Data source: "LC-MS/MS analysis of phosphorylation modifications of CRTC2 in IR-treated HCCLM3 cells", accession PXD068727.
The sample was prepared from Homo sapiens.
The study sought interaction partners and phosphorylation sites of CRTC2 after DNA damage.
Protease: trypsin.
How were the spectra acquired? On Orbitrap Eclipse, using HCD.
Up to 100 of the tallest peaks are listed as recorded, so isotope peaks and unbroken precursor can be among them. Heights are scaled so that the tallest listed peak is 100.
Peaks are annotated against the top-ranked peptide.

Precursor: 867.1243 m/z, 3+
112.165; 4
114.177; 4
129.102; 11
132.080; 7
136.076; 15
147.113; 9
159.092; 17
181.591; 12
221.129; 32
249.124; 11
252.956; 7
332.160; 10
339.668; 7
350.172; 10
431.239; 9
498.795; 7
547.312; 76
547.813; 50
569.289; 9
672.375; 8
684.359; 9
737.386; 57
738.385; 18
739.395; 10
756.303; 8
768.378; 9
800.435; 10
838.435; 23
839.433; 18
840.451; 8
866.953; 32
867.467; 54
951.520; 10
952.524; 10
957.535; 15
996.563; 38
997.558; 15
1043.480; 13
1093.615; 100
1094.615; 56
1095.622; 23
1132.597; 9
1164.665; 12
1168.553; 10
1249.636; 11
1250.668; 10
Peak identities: 672.375 y6, 800.435 y7 +Q, 996.563 y9 +PV, 1093.615 y10 +P, 547.312 y10++, 1164.665 y11 +A, 957.535 b9, 1249.636 b11 +YE, 136.076 imm Y, 159.092 imm W, 547.813 y10++ isotope, 997.558 y9 isotope, 1094.615 y10 isotope, 1095.622 y10 2nd isotope
Suggested sequence: KNVSINTVTYEWAPPVQNQALAR [0.90]
Modifications: none
Molecular formula: C116H183N33O35
Calculated mass: 2598.3554 Da
Mass error: -1.7 ppm
Explained intensity: 49%
Order not fixed by the main ion series: K1-T9, Y10-E11, P15-V16, N18-R23